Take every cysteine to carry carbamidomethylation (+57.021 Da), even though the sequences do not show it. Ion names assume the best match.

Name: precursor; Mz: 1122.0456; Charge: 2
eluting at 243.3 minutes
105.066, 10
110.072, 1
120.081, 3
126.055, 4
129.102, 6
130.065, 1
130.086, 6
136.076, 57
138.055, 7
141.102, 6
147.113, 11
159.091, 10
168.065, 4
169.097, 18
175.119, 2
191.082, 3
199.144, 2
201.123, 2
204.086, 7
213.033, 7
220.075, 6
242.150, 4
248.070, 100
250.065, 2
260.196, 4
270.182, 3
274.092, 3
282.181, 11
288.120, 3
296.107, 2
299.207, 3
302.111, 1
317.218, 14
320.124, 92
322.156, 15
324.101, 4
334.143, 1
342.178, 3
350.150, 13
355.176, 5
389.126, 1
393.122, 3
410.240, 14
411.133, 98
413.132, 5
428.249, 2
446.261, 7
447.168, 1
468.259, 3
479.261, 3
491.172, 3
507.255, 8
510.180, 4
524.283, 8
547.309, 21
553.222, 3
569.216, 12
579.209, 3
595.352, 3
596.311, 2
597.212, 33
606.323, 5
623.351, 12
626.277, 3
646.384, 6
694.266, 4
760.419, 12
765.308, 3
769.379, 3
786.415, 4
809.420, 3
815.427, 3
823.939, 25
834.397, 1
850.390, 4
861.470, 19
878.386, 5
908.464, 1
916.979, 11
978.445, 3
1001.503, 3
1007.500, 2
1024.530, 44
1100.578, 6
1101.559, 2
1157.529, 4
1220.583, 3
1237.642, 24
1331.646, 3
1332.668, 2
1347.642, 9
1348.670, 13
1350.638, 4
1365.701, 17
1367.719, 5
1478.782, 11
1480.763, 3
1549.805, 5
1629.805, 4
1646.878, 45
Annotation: y1-H2O+ 129.10, y1-NH3+ 130.09, Y immonium 136.08, int PA-CO 141.10, y1+ 147.11, W immonium 159.09, int PA 169.10, int VT 201.12, a2+ 220.08, int LQ 242.15, b2+ 248.07, y2+ 260.20, int PAL 282.18, int TEG 288.12, int CY-CO 296.11, y3-H2O+ 299.21, y3+ 317.22, int YW-CO 322.16, int CY 324.10, int QNV 342.18, int YW 350.15, int WPA 355.18, b3-H2O+ 393.12, int PALQ 410.24, b3+ 411.13, y4-H2O+ 428.25, y4+ 446.26, int WPAL 468.26, int CYW 510.18, int PALQN 524.28, y5+ 547.31, a4+ 569.22, b4+ 597.21, int PALQNV 623.35, b5+ 694.27, y7+ 760.42, b6+ 765.31, y15-NH3++ 815.43, y15++ 823.94, a7+ 850.39, y8+ 861.47, b7+ 878.39, y16-NH3++ 908.46, y16++ 916.98, y9-NH3+ 1007.50, y9+ 1024.53, y11+ 1237.64, y12-NH3+ 1348.67, y12+ 1365.70, y13+ 1478.78, y15+ 1646.88
Putative IDs: {"SCYWPALQNVYTNVTEGLK": 0.99}
Molecular formula: C101H151N25O31S
Precursor error: +1.7 ppm
Intensity explained: 74%
Residues whose order the peaks leave open: S1-C2, N9-V10, N13-V14

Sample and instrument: The analysed material came from Homo sapiens. Experimental condition: material: ejaculated spermatozoa. Digestion of the proteins employed trypsin. Peptide fragmentation: HCD.